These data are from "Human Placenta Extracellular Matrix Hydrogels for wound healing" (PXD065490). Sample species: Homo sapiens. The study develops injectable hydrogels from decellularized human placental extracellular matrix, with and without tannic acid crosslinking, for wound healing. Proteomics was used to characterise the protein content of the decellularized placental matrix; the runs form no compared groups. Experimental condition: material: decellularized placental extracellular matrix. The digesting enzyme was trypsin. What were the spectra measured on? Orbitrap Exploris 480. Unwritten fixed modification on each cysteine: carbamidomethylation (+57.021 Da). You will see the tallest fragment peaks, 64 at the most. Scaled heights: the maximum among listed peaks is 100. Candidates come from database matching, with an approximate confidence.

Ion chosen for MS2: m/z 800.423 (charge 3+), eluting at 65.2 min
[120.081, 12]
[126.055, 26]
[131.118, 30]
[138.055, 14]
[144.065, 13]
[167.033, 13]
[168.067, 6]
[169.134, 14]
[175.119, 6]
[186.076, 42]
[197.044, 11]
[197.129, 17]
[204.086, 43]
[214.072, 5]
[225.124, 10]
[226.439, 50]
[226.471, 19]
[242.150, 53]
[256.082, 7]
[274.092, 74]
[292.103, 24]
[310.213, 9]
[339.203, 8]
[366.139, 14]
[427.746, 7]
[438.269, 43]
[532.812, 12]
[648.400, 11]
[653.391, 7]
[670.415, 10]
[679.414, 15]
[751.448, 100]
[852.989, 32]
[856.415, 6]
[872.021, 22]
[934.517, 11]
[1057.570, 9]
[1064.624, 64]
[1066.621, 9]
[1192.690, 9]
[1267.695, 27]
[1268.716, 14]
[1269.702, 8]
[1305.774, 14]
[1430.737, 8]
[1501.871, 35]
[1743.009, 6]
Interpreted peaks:
m/z 175.119: y1 +R
m/z 427.746: y9(2+)
m/z 1064.624: y11 +PL
m/z 532.812: y11(2+)
m/z 1192.690: y12 +Q
m/z 1305.774: y13 +L
m/z 653.391: y13(2+)
m/z 1501.871: y15 +PV
m/z 751.448: y15(2+)
m/z 242.150: b2 +LQ
m/z 339.203: b3 +P
m/z 438.269: b4 +V
m/z 679.414: b6 +LQ
m/z 225.124: b2-NH3
m/z 138.055: oxonium HexNAc fragment
m/z 144.065: oxonium HexNAc fragment
m/z 168.067: oxonium HexNAc-2H2O
m/z 186.076: oxonium HexNAc-H2O
m/z 204.086: oxonium HexNAc
m/z 274.092: oxonium NeuAc-H2O
m/z 292.103: oxonium NeuAc
m/z 366.139: oxonium HexHexNAc
m/z 872.021: Y0(2+)
m/z 1743.009: Y0
m/z 169.134: int(PV-CO)
m/z 197.129: int(PV)
m/z 310.213: int(PVL)
Best candidate: LQPVLQPLPS[Glycan:O-HexNAc1Hex1NeuAc1]PGVGGKR
Match probability: 90%
Also possible: -
Mods: O-linked sugar of composition HexNAc1Hex1NeuAc1 on S10
Calculated mass: 2398.2479 Da
Explained intensity: 68%
Bonds covered: 7 of 16
Source protein: Collagen alpha-3(VI) chain (COL6A3, P12111)
Position in protein: 1216-1232
Species: Homo sapiens
Precursor neutral mass: 2398.247 Da
Order not fixed by the main ion series: L1-Q2, P7-L8, P9-K16